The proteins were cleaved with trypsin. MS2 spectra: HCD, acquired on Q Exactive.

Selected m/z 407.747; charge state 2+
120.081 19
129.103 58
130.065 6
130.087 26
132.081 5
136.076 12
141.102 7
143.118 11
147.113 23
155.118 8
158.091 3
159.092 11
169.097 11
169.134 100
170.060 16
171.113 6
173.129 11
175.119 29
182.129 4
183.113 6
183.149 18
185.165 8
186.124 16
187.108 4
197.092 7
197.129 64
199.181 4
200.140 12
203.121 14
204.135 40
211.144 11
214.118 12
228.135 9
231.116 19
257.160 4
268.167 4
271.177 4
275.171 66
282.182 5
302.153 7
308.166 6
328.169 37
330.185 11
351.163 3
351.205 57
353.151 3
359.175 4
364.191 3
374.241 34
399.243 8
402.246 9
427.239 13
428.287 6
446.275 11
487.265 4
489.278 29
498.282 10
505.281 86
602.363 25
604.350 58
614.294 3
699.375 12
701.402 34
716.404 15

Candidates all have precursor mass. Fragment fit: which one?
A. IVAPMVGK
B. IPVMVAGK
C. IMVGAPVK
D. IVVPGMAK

B. Counting the matched b and y ions gives 4 for A, 9 for B, 3 for C and 3 for D.

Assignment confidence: 0.99
Interpreted peaks: y(1)-H2O (129.103), y(1)-NH3 (130.087), y(1) (147.113), a(2) (183.149), y(2)-H2O (186.124), y(2)-NH3 (187.108), y(2) (204.135), b(2) (211.144), int VAG (228.135), y(3)-H2O (257.160), y(3) (275.171), int MVA (302.153), int PVM (328.169), int VMV (330.185), y(7)^2 (351.205), int MVAG (359.175), y(4) (374.241), int PVMV (427.239), y(5) (505.281), y(6) (604.350), y(7) (701.402)